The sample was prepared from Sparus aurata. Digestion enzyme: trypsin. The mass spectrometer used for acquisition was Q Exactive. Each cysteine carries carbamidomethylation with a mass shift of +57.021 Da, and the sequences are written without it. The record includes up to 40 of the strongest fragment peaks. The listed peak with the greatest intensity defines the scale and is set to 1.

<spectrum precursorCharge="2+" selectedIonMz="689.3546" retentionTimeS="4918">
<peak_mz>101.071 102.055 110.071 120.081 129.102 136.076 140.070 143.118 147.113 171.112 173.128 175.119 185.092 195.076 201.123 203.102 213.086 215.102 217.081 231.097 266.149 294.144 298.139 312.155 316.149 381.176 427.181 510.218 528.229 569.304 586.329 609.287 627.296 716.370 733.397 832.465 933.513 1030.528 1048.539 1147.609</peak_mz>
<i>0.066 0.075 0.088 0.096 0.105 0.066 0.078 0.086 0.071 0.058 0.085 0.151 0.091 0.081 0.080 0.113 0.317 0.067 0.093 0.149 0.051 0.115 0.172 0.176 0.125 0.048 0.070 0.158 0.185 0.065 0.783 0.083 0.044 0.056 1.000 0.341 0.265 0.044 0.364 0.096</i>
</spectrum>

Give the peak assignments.
m/z 175.119: y1 +R
m/z 586.329: y5
m/z 733.397: y6 +F
m/z 832.465: y7 +V
m/z 933.513: y8 +T
m/z 1048.539: y9 +D
m/z 1147.609: y10 +V
m/z 231.097: b2 +ET
m/z 569.304: y5-NH3
m/z 716.370: y6-NH3
m/z 1030.528: y9-H2O
m/z 213.086: b2-H2O
m/z 312.155: b3-H2O
m/z 427.181: b4-H2O
m/z 528.229: b5-H2O
m/z 627.296: b6-H2O
m/z 102.055: a1
m/z 203.102: a2
m/z 173.128: int(TV-CO)
m/z 185.092: int(PS)
m/z 201.123: int(TV)
m/z 215.102: int(VD)
m/z 217.081: int(DT)
m/z 298.139: int(TVD-H2O)
m/z 316.149: int(TVD)
m/z 120.081: imm. F

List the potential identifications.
{"ETVDTVFPSNIR": 0.99}